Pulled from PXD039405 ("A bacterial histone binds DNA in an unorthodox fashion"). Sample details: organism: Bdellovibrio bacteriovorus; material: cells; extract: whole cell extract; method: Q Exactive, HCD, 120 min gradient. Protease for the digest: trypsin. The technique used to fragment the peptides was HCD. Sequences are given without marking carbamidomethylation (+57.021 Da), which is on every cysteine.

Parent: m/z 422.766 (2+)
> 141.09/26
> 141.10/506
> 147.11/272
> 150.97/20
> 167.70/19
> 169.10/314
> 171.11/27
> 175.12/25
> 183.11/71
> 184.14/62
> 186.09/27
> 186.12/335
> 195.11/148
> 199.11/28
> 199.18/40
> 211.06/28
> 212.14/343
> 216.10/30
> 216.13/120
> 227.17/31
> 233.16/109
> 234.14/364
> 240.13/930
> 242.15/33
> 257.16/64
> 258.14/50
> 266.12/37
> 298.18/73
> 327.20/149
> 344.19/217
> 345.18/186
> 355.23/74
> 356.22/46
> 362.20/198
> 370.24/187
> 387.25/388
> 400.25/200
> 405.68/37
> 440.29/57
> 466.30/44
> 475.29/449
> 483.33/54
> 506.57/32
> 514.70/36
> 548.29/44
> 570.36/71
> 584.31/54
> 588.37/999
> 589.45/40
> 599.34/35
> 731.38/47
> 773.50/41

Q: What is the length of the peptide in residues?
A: 7 residues.

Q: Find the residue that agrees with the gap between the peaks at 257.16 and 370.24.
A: With a residue mass of 113.08, leucine or isoleucine (L/I) matches the gap of 113.08.

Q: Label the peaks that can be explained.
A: 147.11 [y(1)], 199.18 [internal-IL-CO], 216.10 [internal-QS], 216.13 [y(2)-H2O], 227.17 [internal-IL], 233.16 [b(4)-H2O 2+], 234.14 [y(2)], 240.13 [b(2)-NH3], 242.15 [internal-QI], 257.16 [b(2)], 344.19 [y(3)-H2O], 345.18 [y(3)-NH3], 355.23 [internal-QIL], 362.20 [y(3)], 370.24 [b(3)], 466.30 [b(4)-NH3], 475.29 [y(4)], 483.33 [b(4)], 570.36 [y(5)-H2O], 588.37 [y(5)]

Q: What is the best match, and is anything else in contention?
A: KQILQSK
Est. probability: 99%

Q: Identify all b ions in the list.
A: b2, b3 and b4.

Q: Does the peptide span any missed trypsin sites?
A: Missed cleavages: 1; C-terminal to K1.

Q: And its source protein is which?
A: Uncharacterized protein (LMANV2_30008, A0AAQ1NY10, Leptospira interrogans), residues 266 to 272.